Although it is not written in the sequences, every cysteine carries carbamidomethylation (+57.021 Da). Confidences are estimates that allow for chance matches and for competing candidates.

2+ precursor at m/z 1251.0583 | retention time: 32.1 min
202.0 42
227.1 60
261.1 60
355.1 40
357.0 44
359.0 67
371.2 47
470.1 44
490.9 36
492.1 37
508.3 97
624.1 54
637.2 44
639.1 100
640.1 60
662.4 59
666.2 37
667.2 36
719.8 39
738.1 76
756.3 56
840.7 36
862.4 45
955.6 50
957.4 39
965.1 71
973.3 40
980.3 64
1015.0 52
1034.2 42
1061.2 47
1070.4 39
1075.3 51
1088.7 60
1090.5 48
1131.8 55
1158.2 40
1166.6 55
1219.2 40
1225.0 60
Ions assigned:
261.1: y(2) or b(2)
508.3: y(4)
639.1: y(5)
738.1: y(6)
980.3: b(9)
1070.4: y(19)(2+)
1075.3: b(10)-18
Ranking:
- YPTNCGESALSNLENIVMCSNK (90%)
Modified residues: only the fixed ones
Calculated monoisotopic mass: 2500.1032 Da
Precursor mass error: -0.5 ppm
Matched intensity: 24%
From protein: RE62284p (Ced-12, Q8MS15)
Organism: Drosophila melanogaster
Residues whose order the peaks leave open: Y1-T3, N4-A9, L10-I16, C19-K22

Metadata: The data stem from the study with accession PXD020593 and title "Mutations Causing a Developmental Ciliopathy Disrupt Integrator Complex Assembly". The study's record names Drosophila melanogaster and Homo sapiens. Recorded for this sample: strain: S2. Proteolysis: trypsin. Which instrument? Orbitrap Fusion. Fragment tolerance: 0.5 m/z.